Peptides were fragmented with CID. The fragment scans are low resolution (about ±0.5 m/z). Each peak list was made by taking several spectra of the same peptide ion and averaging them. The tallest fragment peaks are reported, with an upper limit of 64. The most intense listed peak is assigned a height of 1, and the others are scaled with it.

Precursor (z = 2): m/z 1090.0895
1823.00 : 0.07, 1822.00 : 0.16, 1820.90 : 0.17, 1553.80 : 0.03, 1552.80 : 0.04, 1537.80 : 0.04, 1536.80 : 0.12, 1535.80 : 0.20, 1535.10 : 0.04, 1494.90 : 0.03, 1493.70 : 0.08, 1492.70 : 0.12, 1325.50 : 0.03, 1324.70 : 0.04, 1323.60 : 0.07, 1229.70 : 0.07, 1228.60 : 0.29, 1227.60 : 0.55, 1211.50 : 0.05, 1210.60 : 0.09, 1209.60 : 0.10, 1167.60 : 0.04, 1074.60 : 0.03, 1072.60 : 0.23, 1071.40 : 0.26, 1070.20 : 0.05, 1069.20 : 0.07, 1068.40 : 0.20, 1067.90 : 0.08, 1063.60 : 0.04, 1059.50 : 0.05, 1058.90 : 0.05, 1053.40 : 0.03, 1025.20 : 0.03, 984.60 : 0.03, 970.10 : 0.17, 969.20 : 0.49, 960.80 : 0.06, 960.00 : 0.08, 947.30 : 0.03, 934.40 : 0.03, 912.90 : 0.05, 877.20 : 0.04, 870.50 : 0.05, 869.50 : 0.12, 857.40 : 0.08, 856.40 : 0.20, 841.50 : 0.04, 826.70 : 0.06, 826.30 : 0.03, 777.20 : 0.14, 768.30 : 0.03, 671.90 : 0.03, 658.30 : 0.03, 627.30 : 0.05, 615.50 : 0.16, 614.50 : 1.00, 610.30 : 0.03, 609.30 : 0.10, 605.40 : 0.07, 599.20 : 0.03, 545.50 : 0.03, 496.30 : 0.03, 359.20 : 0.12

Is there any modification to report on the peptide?
No modification to report.

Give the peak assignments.
y3 (359.20) | a6 (599.20) | b6-H2O (609.30) | b6-H2O isotope (610.30) | y12^2+ (614.50) | b6 (627.30) | y6 (658.30) | y13^2+ (671.90) | y15^2+ (777.20) | y16^2+ (826.70) | y8 (856.40) | y8 isotope (857.40) | y17^2+ (877.20) | b9-H2O (934.40) | y19^2+ (969.20) | b12 (1167.60) | y12-H2O (1209.60) | y12-H2O isotope (1210.60) | y12 (1227.60) | y12 isotope (1228.60) | b13 (1323.60) | y15-NH3 (1535.80) | y15-NH3 isotope (1536.80) | y15 (1552.80) | y15 isotope (1553.80) | b18 (1820.90) | b18 isotope (1822.00)

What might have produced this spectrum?
LEIATVPLDSGARPTLGEPSR (99%)

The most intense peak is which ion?
The signal at m/z 614.50 corresponds to y12^2+, namely the last 12 residues (SGARPTLGEPSR), charge 2+.

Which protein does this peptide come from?
Uncharacterized lipoprotein YeaY (yeaY, P0AA91), residues 74 to 94.